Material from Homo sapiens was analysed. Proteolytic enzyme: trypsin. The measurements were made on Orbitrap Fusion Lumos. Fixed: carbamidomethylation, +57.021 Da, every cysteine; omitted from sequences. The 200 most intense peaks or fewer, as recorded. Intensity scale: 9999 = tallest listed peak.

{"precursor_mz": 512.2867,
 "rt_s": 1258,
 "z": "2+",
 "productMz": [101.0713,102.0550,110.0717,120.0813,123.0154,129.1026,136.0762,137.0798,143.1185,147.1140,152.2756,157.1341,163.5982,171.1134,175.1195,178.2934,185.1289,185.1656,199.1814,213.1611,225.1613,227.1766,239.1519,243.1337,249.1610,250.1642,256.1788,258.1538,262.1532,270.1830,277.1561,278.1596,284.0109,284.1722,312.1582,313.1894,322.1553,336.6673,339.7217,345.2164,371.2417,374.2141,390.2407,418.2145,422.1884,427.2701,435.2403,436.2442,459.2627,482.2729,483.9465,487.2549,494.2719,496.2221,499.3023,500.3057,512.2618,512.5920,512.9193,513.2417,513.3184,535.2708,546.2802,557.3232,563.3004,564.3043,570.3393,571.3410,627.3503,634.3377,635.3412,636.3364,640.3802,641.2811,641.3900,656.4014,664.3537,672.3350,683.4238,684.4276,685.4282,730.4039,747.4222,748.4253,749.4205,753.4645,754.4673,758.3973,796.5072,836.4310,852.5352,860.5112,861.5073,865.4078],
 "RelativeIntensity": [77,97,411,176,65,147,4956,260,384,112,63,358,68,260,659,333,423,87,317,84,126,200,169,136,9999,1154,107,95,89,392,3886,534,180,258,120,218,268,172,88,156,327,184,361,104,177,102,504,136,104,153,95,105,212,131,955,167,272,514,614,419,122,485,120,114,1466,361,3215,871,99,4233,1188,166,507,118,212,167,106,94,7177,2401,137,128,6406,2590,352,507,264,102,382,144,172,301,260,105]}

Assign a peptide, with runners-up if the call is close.
YIIAQLM[+15.9949]R
How sure: secure

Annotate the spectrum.
* 175.1195 = y1
* 322.1553 = y2
* 435.2403 = y3
* 563.3004 = y4
* 634.3377 = y5
* 747.4222 = y6
* 374.2141 = y6 2+
* 860.5112 = y7
* 277.1561 = b2
* 390.2407 = b3
* 371.2417 = y3-CH4SO
* 418.2145 = y3-NH3
* 499.3023 = y4-CH4SO
* 570.3393 = y5-CH4SO
* 683.4238 = y6-CH4SO
* 796.5072 = y7-CH4SO
* 249.1610 = a2
* 157.1341 = int. IA-CO
* 185.1289 = int. IA
* 199.1814 = int. II-CO
* 227.1766 = int. II
* 313.1894 = int. IAQ
* 101.0713 = immonium Q
* 136.0762 = immonium Y
* 137.0798 = immonium Y 13C
* 250.1642 = a2 13C
* 278.1596 = b2 13C
* 436.2442 = y3 13C
* 500.3057 = y4-CH4SO 13C
* 564.3043 = y4 13C
* 571.3410 = y5-CH4SO 13C
* 635.3412 = y5 13C
* 684.4276 = y6-CH4SO 13C
* 685.4282 = y6-CH4SO 13C2
* 748.4253 = y6 13C
* 861.5073 = y7 13C